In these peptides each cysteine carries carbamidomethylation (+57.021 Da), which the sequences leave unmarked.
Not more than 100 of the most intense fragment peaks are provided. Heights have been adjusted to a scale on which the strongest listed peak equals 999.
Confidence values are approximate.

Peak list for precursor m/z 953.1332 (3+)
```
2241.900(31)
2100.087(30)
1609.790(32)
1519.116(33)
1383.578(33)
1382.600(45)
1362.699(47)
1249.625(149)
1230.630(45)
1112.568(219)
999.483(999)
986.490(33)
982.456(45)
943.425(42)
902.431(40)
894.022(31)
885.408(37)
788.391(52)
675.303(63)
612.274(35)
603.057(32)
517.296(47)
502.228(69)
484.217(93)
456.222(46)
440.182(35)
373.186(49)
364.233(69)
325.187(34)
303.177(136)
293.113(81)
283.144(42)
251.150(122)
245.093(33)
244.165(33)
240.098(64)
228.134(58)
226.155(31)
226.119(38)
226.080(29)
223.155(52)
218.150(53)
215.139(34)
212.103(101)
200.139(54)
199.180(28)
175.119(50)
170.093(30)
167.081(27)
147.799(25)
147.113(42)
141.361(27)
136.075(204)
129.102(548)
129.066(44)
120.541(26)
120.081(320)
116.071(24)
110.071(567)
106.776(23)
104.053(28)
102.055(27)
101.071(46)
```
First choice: FN[Ammonia-loss]KEQQNAFYEILHLPNLNEEQR [70%]; else something else [30%]
Peaks accounted for:
m/z 999.483: y8
m/z 110.071: H immonium
m/z 120.081: F immonium
m/z 1112.568: y9
m/z 136.075: Y immonium
m/z 1249.625: y10
m/z 303.177: y2
m/z 251.150: internal-LH
m/z 212.103: internal-PN
m/z 484.217: b4-H2O
m/z 293.113: internal-YE
m/z 364.233: internal-ILH
m/z 502.228: b4
m/z 675.303: y5
m/z 228.134: internal-NL
m/z 200.139: internal-NL-CO
m/z 788.391: y6
m/z 223.155: internal-LH-CO
m/z 175.119: y1
m/z 373.186: b3
m/z 1362.699: y11
m/z 101.071: Q immonium
m/z 982.456: y8-NH3
m/z 1382.600: b11
m/z 943.425: b8
m/z 902.431: y7
m/z 226.119: internal-N[Ammonia-loss]K
m/z 885.408: y7-NH3
m/z 612.274: b5-H2O
m/z 440.182: internal-FYE
m/z 325.187: internal-LPN
m/z 245.093: b2
m/z 102.055: E immonium

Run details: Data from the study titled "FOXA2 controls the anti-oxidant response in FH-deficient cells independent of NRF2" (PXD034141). The sample was prepared from Mus musculus. Experimental condition: strain: Fh1-/- clone 1 cell line; material: cells; genotype: Fh1 knockout; time: 48 hours culture; extract: RIME immunoprecipitation, on-bead tryptic digest. Protease for the digest: trypsin. Instrument: Q Exactive HF, HCD.